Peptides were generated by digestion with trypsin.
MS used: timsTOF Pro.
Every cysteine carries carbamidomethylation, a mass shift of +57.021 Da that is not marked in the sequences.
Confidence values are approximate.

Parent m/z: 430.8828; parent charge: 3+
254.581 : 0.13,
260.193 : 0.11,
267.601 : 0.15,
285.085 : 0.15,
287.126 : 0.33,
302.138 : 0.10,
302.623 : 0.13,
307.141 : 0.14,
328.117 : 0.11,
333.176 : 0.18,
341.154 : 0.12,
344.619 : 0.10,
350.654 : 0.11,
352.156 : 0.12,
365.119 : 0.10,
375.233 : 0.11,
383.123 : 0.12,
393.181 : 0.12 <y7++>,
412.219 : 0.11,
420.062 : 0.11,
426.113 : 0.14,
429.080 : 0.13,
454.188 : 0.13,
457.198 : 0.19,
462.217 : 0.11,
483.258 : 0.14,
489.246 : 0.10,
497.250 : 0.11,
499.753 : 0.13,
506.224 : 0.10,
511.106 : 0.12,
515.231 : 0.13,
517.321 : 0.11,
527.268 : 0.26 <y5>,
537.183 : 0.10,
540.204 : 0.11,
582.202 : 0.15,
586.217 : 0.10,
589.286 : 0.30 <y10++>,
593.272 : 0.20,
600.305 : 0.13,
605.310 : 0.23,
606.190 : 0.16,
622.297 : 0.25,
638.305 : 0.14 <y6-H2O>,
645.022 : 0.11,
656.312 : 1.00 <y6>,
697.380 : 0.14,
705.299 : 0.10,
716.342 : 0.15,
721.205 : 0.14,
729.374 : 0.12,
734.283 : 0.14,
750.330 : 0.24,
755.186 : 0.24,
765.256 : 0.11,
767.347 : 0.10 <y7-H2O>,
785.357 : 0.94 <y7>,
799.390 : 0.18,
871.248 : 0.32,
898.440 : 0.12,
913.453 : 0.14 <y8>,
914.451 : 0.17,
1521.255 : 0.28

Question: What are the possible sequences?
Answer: IYTKEEGASHR (90%)

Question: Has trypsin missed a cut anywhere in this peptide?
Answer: Missed after K4; count 1.

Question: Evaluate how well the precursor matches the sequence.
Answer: The calculated m/z comes out at 430.8861, for an error of -7.6 ppm.

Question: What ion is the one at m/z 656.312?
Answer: m/z 656.312 corresponds to y6, i.e. the last 6 residues (EGASHR), charge 1+.